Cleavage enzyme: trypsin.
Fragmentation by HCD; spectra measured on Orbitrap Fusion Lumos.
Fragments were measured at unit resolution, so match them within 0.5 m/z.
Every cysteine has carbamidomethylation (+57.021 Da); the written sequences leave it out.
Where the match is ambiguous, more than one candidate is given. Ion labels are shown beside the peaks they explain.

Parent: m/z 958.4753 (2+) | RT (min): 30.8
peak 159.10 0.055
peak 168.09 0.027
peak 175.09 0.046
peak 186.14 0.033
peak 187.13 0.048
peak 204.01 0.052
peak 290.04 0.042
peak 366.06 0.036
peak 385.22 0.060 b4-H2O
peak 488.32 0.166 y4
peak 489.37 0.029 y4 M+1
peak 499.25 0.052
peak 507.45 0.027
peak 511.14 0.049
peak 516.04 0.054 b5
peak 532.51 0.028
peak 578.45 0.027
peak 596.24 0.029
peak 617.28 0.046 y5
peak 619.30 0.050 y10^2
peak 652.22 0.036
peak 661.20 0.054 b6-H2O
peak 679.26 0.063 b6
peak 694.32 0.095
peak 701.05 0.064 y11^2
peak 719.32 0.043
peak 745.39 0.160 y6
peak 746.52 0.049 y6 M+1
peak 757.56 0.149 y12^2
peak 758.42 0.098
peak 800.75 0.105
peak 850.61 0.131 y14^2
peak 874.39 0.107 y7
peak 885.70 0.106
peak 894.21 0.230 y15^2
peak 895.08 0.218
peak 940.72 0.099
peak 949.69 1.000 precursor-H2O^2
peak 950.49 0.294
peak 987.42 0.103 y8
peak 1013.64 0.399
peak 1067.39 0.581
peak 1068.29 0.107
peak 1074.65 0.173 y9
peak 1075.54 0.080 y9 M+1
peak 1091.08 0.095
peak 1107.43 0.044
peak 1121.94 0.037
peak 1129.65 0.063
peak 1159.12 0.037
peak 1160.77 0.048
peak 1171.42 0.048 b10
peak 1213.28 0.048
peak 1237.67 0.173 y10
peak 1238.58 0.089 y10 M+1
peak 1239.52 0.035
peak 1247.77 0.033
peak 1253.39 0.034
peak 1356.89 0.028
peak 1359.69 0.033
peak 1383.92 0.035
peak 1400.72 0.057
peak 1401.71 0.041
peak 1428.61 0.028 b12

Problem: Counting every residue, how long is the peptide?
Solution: The peptide is 16 residues long.

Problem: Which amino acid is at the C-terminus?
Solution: Lysine, i.e. K.

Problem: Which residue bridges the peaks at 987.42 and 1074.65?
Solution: A gap of 87.23 fits serine (S), residue mass 87.03.

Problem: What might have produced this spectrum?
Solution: ESGELYYSIEKEGQRK - 0.99